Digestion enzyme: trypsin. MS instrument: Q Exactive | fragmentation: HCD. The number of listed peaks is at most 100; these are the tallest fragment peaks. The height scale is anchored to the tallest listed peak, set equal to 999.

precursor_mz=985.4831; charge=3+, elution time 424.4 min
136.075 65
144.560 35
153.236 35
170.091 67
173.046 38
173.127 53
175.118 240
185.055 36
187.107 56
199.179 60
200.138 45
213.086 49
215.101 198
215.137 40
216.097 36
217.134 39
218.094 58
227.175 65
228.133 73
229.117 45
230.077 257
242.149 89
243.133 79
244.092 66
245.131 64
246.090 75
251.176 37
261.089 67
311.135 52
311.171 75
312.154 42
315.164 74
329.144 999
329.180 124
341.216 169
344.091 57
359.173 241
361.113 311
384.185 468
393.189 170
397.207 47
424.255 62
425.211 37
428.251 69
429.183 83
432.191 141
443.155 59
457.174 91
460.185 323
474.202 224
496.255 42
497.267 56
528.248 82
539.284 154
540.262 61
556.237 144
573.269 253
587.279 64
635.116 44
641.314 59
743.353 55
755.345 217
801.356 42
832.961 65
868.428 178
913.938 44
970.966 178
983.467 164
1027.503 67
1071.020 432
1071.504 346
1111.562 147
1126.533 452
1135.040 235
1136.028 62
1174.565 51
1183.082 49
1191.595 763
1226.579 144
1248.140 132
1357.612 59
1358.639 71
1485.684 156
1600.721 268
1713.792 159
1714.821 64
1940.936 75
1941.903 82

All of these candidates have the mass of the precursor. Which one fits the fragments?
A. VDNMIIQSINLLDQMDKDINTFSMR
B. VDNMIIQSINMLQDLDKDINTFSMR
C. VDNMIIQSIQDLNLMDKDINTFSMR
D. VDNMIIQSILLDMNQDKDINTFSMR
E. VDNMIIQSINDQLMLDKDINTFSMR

The answer is A.

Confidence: firm
Annotated peaks:
175.12: y1
187.11: a2
199.18: internal II-CO
200.14: internal IN-CO
215.10: b2
216.10: internal QS
217.13: internal MI-CO
218.09: internal NM-CO
227.18: internal II
228.13: internal IN
229.12: internal LD
230.08: internal DN
242.15: internal IQ
244.09: internal DQ
245.13: internal MI
246.09: internal NM
311.14: b3-H2O
311.17: internal IQS-H2O
312.15: y5-H2O^2+
315.16: internal SIN
329.14: b3
329.18: internal IQS
341.22: internal INL
359.17: internal NMI
393.19: y3
428.25: internal SINL
432.19: a4
443.16: b4-NH3
460.19: b4
474.20: internal DNMI
540.26: y4
556.24: b5-NH3
573.27: b5
641.31: y5
743.35: y12^2+
755.35: y6
868.43: y7
913.94: y15^2+
970.97: y16^2+
983.47: y8
1027.50: y17^2+
1071.02: y18^2+
1111.56: y9
1126.53: y19-NH3^2+
1135.04: y19^2+
1183.08: y20-NH3^2+
1191.60: y20^2+
1226.58: y10
1248.14: y21^2+
1357.61: y11
1485.68: y12
1600.72: y13
1713.79: y14
1940.94: y16